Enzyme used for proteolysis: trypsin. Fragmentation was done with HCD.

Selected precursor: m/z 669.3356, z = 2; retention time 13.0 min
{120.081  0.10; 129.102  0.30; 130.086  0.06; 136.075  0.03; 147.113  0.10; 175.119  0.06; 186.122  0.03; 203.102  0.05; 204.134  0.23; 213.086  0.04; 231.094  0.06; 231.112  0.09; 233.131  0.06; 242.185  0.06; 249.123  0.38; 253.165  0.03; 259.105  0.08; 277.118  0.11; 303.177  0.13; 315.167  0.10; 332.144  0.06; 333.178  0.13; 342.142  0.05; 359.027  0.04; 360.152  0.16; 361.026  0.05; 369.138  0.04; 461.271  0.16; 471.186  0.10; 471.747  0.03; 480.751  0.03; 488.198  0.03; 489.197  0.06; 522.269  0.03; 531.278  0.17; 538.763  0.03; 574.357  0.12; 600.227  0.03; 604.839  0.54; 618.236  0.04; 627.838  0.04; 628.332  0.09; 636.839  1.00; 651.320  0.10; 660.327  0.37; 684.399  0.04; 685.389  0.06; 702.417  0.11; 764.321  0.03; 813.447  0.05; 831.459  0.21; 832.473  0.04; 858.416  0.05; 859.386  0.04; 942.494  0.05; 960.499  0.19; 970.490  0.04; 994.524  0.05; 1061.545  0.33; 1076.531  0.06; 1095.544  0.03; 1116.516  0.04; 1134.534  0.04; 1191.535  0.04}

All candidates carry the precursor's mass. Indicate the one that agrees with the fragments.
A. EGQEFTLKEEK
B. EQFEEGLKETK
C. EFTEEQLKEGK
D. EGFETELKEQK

Option C: EFTEEQLKEGK. Matching the b and y ions to the spectrum gives 2 for A, 2 for B, 13 for C and 2 for D.

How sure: confident, 99%
Ion assignments:
mz,ion
249.123,a2
660.327,p-H2O++
1061.545,y9
129.102,y1-H2O
204.134,y2
831.459,y7
960.499,y8
531.278,y9++
461.271,y4
360.152,b3-H2O
333.178,y3
574.357,y5
702.417,y6
277.118,b2
147.113,y1
120.081,Imm-F
315.167,y3-H2O
259.105,b2-H2O
130.086,y1-NH3
242.185,LK internal
685.389,y6-NH3
489.197,b4-H2O
942.494,y8-H2O
813.447,y7-H2O
1134.534,b9
618.236,b5-H2O
1116.516,b9-H2O
684.399,y6-H2O
859.386,b7-H2O
471.747,y8-H2O++
480.751,y8++
186.122,y2-H2O
522.269,y9-H2O++
488.198,TEEQ internal